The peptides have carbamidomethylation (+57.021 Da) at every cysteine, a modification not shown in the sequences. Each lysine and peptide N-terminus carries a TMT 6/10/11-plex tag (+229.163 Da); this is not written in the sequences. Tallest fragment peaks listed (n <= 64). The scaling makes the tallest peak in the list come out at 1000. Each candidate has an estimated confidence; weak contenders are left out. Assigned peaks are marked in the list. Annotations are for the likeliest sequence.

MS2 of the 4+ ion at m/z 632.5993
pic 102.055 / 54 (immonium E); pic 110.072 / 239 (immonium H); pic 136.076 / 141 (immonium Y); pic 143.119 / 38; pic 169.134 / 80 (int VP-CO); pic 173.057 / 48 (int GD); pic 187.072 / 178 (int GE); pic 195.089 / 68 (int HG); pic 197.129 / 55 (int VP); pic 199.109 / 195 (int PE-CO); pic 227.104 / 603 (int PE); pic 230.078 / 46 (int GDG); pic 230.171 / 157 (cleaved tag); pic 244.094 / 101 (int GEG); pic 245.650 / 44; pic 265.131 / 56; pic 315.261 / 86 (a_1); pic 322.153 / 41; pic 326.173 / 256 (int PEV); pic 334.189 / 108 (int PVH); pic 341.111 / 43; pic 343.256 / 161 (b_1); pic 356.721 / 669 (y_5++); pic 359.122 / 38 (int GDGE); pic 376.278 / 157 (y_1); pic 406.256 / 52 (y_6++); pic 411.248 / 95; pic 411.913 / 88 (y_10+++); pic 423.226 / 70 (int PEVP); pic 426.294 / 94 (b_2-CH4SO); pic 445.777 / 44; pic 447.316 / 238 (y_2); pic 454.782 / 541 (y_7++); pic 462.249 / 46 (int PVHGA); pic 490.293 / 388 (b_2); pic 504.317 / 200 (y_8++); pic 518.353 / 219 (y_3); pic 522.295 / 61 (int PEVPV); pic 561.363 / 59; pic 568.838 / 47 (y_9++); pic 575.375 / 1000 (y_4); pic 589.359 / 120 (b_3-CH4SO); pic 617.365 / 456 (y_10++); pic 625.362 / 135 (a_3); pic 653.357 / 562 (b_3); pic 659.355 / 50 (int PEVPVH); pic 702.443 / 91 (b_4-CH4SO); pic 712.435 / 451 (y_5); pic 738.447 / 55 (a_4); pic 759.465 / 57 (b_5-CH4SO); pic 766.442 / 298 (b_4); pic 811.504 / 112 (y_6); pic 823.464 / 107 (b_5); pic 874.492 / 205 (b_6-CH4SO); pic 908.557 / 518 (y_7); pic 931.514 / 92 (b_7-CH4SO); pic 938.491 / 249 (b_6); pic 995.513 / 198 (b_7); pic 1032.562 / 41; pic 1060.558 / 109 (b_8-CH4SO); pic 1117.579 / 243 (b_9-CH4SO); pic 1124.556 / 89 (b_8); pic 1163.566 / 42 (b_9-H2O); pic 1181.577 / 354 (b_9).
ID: IM(+15.99)YLGDGEGLPEVPVHGAAK (very strong, 99%)
PTMs: oxidation on M2 | Precursor mass error: +4.9 ppm | Explained intensity: 96% | Backbone bonds with an ion: 19 of 19 | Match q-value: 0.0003 | Protein match: NADH-quinone oxidoreductase subunit N (nuoN, B8FRJ7) | Protein positions: 444-463 | Taxon: Desulfitobacterium hafniense

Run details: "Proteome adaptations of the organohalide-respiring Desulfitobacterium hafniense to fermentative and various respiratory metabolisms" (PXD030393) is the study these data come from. The specimen is from Desulfitobacterium hafniense DCB-2. Sample conditions: strain: DCB-2; material: cells; extract: OFF-Gel peptide fraction; fraction: 03. The digestion used trypsin. Instrument: Orbitrap Fusion Lumos; fragmentation: HCD.